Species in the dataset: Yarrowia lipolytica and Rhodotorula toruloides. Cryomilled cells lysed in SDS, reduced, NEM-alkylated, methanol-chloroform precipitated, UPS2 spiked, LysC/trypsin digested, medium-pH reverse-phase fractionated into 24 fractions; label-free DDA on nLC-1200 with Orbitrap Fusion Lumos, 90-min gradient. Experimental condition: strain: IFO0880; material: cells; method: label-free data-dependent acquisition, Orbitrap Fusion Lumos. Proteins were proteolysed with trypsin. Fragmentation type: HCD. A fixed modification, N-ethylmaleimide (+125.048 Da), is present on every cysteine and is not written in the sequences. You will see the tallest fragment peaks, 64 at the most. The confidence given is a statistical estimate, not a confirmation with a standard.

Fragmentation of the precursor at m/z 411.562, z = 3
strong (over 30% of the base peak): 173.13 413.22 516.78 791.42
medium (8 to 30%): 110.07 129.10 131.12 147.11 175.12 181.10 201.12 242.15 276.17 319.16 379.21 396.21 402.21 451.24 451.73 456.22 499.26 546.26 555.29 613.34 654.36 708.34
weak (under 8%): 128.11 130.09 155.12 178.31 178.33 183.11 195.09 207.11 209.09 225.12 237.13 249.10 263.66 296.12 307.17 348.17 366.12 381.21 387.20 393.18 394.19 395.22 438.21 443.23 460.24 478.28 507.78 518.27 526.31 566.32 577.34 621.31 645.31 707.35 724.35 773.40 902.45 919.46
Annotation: 147.11 is y1 | 319.16 is y3 | 456.22 is y4 | 555.29 is y5 | 654.36 is y6 | 791.42 is y7 | 396.21 is y7^2 | 919.46 is y8 | 460.24 is y8^2 | 516.78 is y9^2 | 566.32 is y10^2 | 201.12 is b2 | 129.10 is y1-H2O | 130.09 is y1-NH3 | 438.21 is y4-H2O | 773.40 is y7-H2O | 387.20 is y7-H2O^2 | 902.45 is y8-NH3 | 451.24 is y8-H2O^2 | 451.73 is y8-NH3^2 | 507.78 is y9-H2O^2 | 183.11 is b2-H2O | 173.13 is a2 | 195.09 is int(HG) | 237.13 is int(HV) | 242.15 is int(LQ) | 379.21 is int(LQH) | 478.28 is int(VLQH) | 110.07 is immonium H
Suggested sequence: TVLQHVVHGDK, confident
PTMs: none; Elemental formula: C54H89N17O16; Intensity explained: 61%; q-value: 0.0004; Stretches of unproven order: G9-D10